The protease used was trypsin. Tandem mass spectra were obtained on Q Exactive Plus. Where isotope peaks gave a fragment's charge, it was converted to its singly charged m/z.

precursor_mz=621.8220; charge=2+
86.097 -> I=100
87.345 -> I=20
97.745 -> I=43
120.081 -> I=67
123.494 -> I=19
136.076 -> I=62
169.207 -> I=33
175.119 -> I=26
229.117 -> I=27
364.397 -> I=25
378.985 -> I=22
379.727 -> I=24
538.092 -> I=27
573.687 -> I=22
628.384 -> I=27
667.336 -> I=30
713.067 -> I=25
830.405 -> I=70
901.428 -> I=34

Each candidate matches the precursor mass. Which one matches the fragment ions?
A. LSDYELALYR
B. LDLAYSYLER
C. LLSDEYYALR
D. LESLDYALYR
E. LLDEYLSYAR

B

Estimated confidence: 0.99
Assigned peaks: 175.119 (y1), 667.336 (y5), 830.405 (y6), 901.428 (y7), 229.117 (b2), 86.097 (immonium L/I), 136.076 (immonium Y)